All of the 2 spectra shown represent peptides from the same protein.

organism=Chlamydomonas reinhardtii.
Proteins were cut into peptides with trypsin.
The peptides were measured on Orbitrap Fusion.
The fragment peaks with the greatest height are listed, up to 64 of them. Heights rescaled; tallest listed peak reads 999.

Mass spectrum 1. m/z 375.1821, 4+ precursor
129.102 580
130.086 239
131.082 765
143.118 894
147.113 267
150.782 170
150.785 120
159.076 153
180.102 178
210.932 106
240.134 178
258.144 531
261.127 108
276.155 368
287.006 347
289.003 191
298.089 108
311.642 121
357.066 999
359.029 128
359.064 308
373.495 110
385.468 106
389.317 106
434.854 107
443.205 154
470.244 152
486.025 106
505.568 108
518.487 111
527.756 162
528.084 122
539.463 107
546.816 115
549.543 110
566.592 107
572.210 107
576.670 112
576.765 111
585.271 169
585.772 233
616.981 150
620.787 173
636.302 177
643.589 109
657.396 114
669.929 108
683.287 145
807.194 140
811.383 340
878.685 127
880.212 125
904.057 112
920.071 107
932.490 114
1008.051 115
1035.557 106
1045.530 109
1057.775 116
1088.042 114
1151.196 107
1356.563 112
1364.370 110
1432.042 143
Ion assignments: 129.10 y1-H2O, 130.09 y1-NH3, 143.12 a2, 147.11 y1, 240.13 b3-H2O, 258.14 b3, 276.16 y2, 443.21 y11(3+), 470.24 y7(2+), 527.76 y8(2+), 585.27 y9(2+), 585.77 y9(2+)+i, 620.79 y10(2+), 683.29 y5, 811.38 y6
Putative peptide: GLSADDKKEYDEK
Confidence in the match: high, 99%

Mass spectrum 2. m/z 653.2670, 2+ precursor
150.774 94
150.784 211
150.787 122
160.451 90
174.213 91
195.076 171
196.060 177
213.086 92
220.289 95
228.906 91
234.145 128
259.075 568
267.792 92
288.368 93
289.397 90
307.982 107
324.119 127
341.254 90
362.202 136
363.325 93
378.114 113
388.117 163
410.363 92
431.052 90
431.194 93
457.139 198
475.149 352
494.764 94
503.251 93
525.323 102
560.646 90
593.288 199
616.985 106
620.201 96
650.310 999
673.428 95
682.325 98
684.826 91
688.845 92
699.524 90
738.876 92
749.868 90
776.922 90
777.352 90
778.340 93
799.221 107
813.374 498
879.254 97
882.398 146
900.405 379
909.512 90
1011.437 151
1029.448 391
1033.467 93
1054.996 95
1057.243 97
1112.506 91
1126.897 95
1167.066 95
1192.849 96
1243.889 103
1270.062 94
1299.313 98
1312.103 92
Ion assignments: 213.09 b2-CH4SO, 234.15 y2, 259.08 b2-H2O, 362.20 y4, 388.12 b3-H2O, 475.15 b4-H2O, 593.29 y7, 650.31 y8, 813.37 y9, 882.40 y10-H2O, 900.41 y10, 1011.44 y11-H2O, 1029.45 y11
Putative peptide: EM[+15.9949]ESYGGSSGASK
Confidence in the match: high, 99%

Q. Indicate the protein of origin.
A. Uncharacterized protein (CHLRE_06g261450v5, A8HXE1).

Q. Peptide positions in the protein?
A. GLSADDKKEYDEK (101-113), EMESYGGSSGASK (124-136).

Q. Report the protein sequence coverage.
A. Residues covered: 26; residues in the protein: 179; coverage: 15%.